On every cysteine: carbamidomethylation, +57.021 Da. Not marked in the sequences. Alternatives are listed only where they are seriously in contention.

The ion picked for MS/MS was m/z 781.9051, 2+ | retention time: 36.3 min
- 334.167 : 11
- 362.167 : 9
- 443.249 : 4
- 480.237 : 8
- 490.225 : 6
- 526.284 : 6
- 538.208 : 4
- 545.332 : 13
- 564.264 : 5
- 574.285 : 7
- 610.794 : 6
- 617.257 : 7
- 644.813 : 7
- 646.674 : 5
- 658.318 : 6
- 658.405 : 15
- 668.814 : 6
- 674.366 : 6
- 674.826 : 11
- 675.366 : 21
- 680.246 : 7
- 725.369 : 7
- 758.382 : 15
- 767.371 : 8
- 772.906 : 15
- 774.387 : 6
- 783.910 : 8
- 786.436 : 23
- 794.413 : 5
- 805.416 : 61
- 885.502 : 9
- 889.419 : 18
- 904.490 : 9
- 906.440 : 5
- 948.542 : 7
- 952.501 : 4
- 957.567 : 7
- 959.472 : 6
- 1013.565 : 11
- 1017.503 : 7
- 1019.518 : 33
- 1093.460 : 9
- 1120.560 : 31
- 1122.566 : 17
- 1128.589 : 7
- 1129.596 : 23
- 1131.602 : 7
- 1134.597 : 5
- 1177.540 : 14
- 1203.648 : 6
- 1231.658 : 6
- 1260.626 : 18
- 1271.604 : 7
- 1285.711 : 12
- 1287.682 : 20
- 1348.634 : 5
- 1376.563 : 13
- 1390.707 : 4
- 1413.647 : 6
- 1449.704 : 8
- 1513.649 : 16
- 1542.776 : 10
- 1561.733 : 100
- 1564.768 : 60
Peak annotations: 805.416 = y7; 1019.518 = y9; 1120.560 = y10; 889.419 = b8; 772.906 = precursor-H2O^2+; 758.382 = b7; 545.332 = y5; 674.826 = y12^2+; 904.490 = y8; 1449.704 = y13; 1271.604 = b12-H2O; 725.369 = y13^2+; 526.284 = b5-H2O; 674.366 = y6; 443.249 = b4
Sequence: ITDLTDVMEGTIVR
How sure: almost certain
Other contenders: n/a
Monoisotopic mass: 1561.8022 Da
Share of listed intensity explained: 29%
Cleavages seen: 8 of 13
Protein: Antiviral helicase (PDIGIT_LOCUS13463, A0A9W4UTX8)
Organism: Periconia digitata
Order not shown by the fragments: D3-L4, G10-R14

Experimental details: The sample is from Periconia digitata. Proteomic data were generated to support genome annotation of the fungus Periconia digitata, grown in several liquid media. Mycelium proteins were extracted sequentially with different buffers and analysed by LC-MS/MS. Conditions of this sample: strain: Y3 (CNCM I-4278); material: mycelium. enzyme=trypsin. What were the spectra measured on? timsTOF Pro.